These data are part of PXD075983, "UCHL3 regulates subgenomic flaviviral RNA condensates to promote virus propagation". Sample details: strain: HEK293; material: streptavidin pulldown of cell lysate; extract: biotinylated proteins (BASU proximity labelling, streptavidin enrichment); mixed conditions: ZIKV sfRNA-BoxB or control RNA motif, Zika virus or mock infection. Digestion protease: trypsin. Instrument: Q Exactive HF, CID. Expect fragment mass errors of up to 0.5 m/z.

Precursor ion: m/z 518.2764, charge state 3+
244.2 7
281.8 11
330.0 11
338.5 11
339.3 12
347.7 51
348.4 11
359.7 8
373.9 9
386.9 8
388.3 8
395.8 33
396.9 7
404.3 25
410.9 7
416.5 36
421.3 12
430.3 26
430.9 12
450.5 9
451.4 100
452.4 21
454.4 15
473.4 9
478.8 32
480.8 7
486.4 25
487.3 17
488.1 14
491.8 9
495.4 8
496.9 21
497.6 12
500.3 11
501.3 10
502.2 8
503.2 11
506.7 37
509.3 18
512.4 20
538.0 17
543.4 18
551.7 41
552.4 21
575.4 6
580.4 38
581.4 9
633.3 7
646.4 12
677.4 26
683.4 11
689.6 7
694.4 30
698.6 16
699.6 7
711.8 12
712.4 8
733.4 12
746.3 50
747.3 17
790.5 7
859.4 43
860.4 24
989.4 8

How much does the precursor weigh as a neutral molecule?
Evaluating 3 × (m/z − 1.00728) gives 1551.807 Da.

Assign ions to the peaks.
451.4 (y_1), 580.4 (y_2), 694.4 (y_3), 347.7 (y_3²⁺), 404.3 (y_4²⁺), 646.4 (y_8²⁺), 633.3 (b_5), 746.3 (b_6), 373.9 (b_6²⁺), 859.4 (b_7), 430.3 (b_7²⁺), 551.7 (b_9²⁺), 677.4 (y_3-NH3), 790.5 (y_4-NH3), 421.3 (b_7-H2O²⁺), 512.4 (precursor-H2O³⁺), 452.4 (y_1 M+1), 581.4 (y_2 M+1), 747.3 (b_6 M+1), 860.4 (b_7 M+1)

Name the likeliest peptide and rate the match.
TC[Carbamidomethyl]HSFIINEK[TMTpro] 99%

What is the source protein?
Eukaryotic translation initiation factor 3 subunit C-like protein (EIF3CL, B5ME19), residues 752 to 761 (shared; other genes: 1).